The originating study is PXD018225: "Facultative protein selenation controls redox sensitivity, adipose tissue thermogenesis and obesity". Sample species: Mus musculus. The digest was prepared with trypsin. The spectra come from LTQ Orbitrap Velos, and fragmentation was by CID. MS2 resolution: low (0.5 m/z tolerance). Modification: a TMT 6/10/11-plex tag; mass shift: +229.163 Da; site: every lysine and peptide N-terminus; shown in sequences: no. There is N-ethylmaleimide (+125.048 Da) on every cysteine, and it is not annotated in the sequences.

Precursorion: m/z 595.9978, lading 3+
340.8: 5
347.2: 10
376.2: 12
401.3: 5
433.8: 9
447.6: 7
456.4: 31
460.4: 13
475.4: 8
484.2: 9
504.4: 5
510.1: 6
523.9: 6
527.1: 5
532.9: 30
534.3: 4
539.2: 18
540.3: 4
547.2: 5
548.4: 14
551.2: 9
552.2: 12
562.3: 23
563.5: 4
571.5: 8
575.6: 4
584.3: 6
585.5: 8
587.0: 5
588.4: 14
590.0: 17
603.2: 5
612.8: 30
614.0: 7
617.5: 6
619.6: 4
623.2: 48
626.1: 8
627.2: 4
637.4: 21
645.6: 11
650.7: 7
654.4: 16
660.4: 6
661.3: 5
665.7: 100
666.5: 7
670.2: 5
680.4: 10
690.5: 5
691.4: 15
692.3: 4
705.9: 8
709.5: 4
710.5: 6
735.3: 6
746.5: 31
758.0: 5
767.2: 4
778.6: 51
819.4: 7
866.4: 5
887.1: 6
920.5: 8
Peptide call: IAHEWTQEWK
Estimated probability: 99%
Modifications: only the fixed ones
Precursor mass error: +5.6 ppm
Explained intensity: 25%
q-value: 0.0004
Source protein: Growth hormone receptor (Ghr, P16882)
Protein positions: 98-107
Species: Mus musculus
Neutral mass: 1784.972 Da
Residues whose order the peaks leave open: I1-H3
Marked peaks:
340.8: 5 (unknown)
347.2: 10 (unknown)
376.2: 12 (y1)
401.3: 5 (unknown)
433.8: 9 (b5(2+))
447.6: 7 (unknown)
456.4: 31 (unknown)
460.4: 13 (unknown)
475.4: 8 (b6-H2O(2+))
484.2: 9 (b6(2+))
504.4: 5 (unknown)
510.1: 6 (unknown)
523.9: 6 (unknown)
527.1: 5 (unknown)
532.9: 30 (unknown)
534.3: 4 (unknown)
539.2: 18 (unknown)
540.3: 4 (unknown)
547.2: 5 (unknown)
548.4: 14 (b7(2+))
551.2: 9 (b3)
552.2: 12 (unknown)
562.3: 23 (y2)
563.5: 4 (y2 iso1)
571.5: 8 (unknown)
575.6: 4 (unknown)
584.3: 6 (unknown)
585.5: 8 (unknown)
587.0: 5 (unknown)
588.4: 14 (unknown)
590.0: 17 (p-H2O(3+))
603.2: 5 (unknown)
612.8: 30 (b8(2+))
614.0: 7 (unknown)
617.5: 6 (unknown)
619.6: 4 (unknown)
623.2: 48 (unknown)
626.1: 8 (unknown)
627.2: 4 (unknown)
637.4: 21 (unknown)
645.6: 11 (unknown)
650.7: 7 (unknown)
654.4: 16 (unknown)
660.4: 6 (unknown)
661.3: 5 (unknown)
665.7: 100 (unknown)
666.5: 7 (unknown)
670.2: 5 (unknown)
680.4: 10 (b4)
690.5: 5 (unknown)
691.4: 15 (y3)
692.3: 4 (y3 iso1)
705.9: 8 (b9(2+))
709.5: 4 (unknown)
710.5: 6 (unknown)
735.3: 6 (unknown)
746.5: 31 (unknown)
758.0: 5 (unknown)
767.2: 4 (unknown)
778.6: 51 (unknown)
819.4: 7 (y4)
866.4: 5 (b5)
887.1: 6 (unknown)
920.5: 8 (y5)